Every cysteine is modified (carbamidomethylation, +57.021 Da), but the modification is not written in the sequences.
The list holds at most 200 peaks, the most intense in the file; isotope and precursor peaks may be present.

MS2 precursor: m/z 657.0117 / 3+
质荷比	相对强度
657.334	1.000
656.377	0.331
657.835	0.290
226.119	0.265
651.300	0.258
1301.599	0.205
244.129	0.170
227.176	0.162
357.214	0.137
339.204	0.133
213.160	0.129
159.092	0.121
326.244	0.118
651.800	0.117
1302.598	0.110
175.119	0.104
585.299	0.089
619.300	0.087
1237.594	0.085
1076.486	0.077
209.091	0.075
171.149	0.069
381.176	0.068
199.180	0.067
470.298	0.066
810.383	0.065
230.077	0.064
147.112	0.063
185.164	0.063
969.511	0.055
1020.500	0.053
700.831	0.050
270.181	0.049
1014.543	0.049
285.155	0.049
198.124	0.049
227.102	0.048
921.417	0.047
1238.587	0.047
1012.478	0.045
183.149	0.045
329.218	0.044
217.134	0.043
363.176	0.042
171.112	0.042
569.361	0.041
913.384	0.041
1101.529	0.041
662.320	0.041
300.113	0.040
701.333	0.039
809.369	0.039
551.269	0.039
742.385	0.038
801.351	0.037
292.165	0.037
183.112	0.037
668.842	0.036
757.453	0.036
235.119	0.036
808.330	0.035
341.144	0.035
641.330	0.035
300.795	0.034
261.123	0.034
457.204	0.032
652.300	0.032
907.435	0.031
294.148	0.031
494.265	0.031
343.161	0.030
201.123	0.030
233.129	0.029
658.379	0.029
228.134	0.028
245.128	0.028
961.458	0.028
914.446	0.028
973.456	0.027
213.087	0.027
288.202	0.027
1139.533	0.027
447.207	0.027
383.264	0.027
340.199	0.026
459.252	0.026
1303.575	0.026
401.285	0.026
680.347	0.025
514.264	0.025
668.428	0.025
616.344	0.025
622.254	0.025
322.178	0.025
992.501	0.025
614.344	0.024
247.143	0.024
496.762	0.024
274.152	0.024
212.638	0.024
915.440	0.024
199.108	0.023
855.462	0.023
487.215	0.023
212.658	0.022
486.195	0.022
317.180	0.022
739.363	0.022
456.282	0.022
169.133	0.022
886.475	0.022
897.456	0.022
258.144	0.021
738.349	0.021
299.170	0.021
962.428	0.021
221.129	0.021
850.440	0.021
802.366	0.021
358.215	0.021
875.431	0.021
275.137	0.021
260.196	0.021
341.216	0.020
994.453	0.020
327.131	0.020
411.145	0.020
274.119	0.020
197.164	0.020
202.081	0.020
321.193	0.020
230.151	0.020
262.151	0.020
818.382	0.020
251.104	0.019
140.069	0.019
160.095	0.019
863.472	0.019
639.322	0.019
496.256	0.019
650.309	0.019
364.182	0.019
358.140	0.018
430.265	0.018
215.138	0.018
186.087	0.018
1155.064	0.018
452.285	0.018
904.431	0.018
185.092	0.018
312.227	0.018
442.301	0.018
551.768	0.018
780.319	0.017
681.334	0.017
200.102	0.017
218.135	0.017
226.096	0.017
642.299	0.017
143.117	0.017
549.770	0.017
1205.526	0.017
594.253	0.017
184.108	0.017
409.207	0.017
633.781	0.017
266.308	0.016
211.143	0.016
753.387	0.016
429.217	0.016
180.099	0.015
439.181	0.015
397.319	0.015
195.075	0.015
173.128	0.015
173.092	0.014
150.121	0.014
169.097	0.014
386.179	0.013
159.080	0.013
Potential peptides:
1. DKLLVVPQDGSHWLSM(ox)K 0.99
Calculated monoisotopic mass: 1968.0139 Da
Precursor error: -0.3 ppm
Explained intensity: 33%
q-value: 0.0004
Observed mass: 1968.013 Da
Termini: one end was not made by the enzyme
Matched peaks:
226.119 → b2-18
651.300 → y11^2
1301.599 → y11
244.129 → b2
357.214 → b3
339.204 → b3-18
159.092 → immonium W
326.244 → LLV internal
651.800 → y11^2 M+1
1302.598 → y11 M+1
619.300 → y11-64^2
1237.594 → y11-64
1076.486 → y9
381.176 → y3
470.298 → b4
147.112 → y1
700.831 → y12^2
227.102 → b2-17
329.218 → a3
569.361 → b5
701.333 → y12^2 M+1
341.144 → PQD internal
652.300 → y11^2 M+2
294.148 → y2
494.265 → y4
961.458 → y8
680.347 → y5
668.428 → b6
616.344 → y5-64
622.254 → PQDGSH internal
317.180 → y3-64
897.456 → y8-64
358.215 → b3 M+1
230.151 → y2-64
160.095 → immonium W M+1
430.265 → y4-64
452.285 → b4-18
904.431 → y7
312.227 → LVV internal
442.301 → a4
642.299 → y11-18^2
409.207 → y6^2

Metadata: Source organism: Rattus norvegicus. Sample details: strain: Sprague-Dawley; material: liver; treatment: none (standard diet alone); dose: 0 mg/kg body weight; medium: standard diet; time: 12 weeks. Proteolysis: trypsin. Spectra from Q Exactive, fragmentation method HCD.